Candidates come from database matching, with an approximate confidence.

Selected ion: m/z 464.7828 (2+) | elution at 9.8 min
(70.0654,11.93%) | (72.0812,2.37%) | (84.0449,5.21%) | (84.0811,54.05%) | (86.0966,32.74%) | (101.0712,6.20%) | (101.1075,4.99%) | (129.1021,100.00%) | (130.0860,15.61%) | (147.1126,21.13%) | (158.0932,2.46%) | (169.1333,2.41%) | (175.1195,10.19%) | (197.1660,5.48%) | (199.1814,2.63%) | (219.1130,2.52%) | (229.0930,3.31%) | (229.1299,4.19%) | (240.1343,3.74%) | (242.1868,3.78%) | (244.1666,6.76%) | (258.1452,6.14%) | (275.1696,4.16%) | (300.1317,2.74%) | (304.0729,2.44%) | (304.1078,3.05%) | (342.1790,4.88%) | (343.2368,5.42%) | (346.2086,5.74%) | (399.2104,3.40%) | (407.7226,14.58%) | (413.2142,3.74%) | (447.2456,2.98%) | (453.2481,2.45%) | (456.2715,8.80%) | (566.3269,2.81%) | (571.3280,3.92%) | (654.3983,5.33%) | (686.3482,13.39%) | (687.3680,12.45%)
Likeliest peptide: KINNIAQK
P(correct): 98%
Mods: none
Formula: C40H73N13O12
Monoisotopic mass: 927.5502 Da
Error: +0.9 ppm
Intensity explained: 73%
Bond coverage: 4 of 7
Fragment annotation: 84.0449 (imm. Q-NH3); 84.0811 (imm. K-NH3); 86.0966 (imm. L/I); 101.0712 (imm. Q); 101.1075 (a1); 129.1021 (y1-H2O); 130.0860 (y1-NH3); 147.1126 (y1); 242.1868 (b2); 258.1452 (y2-NH3); 275.1696 (y2); 342.1790 (internal-INN); 346.2086 (y3); 413.2142 (internal-NNIA); 453.2481 (b4-NH3); 456.2715 (precursor-NH3^2); 566.3269 (b5-NH3); 654.3983 (b6); 687.3680 (y6)

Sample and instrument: Sample source (organism): Maribacter sp. MAR_2009_72. Experimental condition: strain: MAR_2009_72 (DSM 29384); material: cells; medium: HaHa_100V with 0.3 g/L casamino acids; treatment: galactose; dose: 2 g/L; time: harvest at OD600 0.25. Cleavage enzyme: trypsin. Which instrument and fragmentation? Q Exactive HF and HCD.